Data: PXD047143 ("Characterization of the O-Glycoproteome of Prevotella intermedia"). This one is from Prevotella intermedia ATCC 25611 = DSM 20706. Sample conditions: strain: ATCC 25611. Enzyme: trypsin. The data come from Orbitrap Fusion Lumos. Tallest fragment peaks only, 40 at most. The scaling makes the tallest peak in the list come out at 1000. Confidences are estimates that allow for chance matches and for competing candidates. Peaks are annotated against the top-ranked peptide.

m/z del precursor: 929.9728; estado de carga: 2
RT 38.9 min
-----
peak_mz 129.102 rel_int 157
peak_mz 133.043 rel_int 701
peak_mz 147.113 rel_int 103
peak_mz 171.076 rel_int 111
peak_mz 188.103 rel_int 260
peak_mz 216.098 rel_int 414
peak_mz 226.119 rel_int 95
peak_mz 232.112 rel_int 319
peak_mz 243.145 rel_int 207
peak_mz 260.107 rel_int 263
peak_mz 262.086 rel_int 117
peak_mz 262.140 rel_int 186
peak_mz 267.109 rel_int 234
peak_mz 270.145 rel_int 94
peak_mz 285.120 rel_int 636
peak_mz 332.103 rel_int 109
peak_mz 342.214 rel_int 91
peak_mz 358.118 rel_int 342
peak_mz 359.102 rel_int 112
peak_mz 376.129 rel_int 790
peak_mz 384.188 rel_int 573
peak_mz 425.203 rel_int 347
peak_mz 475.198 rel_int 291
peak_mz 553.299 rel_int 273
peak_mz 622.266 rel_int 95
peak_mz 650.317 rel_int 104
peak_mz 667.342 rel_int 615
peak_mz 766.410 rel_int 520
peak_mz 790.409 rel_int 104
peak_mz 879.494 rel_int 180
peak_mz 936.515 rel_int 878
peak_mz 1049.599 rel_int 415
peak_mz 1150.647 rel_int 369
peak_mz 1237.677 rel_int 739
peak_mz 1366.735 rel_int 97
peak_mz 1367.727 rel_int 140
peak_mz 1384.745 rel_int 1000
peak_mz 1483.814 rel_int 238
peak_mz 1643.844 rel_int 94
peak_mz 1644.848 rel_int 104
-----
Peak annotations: [(147.113, "y1 +K"), (262.140, "y2 +D"), (425.203, "y3 +Y"), (553.299, "y4 +K"), (667.342, "y5 +N"), (766.410, "y6 +V"), (879.494, "y7 +I"), (936.515, "y8 +G"), (1049.599, "y9 +L"), (1150.647, "y10 +T"), (1237.677, "y11 +S"), (1384.745, "y12 +F"), (1483.814, "y13 +V"), (1643.844, "y14 +C(cam)"), (216.098, "b2 +NT"), (376.129, "b3 +C(cam)"), (475.198, "b4 +V"), (622.266, "b5 +F"), (129.102, "y1-H2O"), (650.317, "y5-NH3"), (1366.735, "y12-H2O"), (1367.727, "y12-NH3"), (358.118, "b3-H2O"), (359.102, "b3-NH3"), (188.103, "a2"), (232.112, "C(cam)V-CO internal"), (243.145, "NK internal"), (260.107, "C(cam)V internal"), (262.086, "TC(cam) internal"), (342.214, "VNK internal"), (133.043, "C(cam) immonium"), (1644.848, "y14 iso1")]
Peptide matches:
  NTC(cam)VFSTLGIVNKYDK (very strong)
PTMs: carbamidomethylation on C3
Backbone bonds with an ion: 14 of 15